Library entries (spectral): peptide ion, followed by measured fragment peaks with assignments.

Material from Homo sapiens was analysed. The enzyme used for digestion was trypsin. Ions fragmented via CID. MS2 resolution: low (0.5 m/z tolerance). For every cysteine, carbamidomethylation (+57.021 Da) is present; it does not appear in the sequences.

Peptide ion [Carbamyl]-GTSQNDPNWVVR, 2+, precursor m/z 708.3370
274.24  14% "y2", 322.16  20%, 345.14  13%, 364.24  29%, 373.24  27% "y3", 491.98  25%, 499.29  20%, 508.19  16%,
509.28  17%, 527.29  85%, 607.93  17% "y10++", 619.25  16%, 628.22  12% "b6-H2O", 632.84  15%, 636.64  16%, 646.36  23% "b6",
647.45  11% "b6 M+1", 651.56  16%, 658.34  19% "y11++", 662.36  12%, 665.34  39%, 672.23  13%, 677.87  14%, 678.52  15%,
687.07  40%, 688.39  16%, 690.51  77%, 691.39  89%, 692.72  22%, 696.69  22%, 699.27  100% "prec-H2O++", 699.94  47%,
770.48  33% "y6", 885.53  19% "y7", 949.11  18%, 982.59  14% "y8-NH3", 999.51  21% "y8", 1043.46  23% "b9", 1142.56  12% "b10", 1241.60  24% "b11"
Match probability: 0.85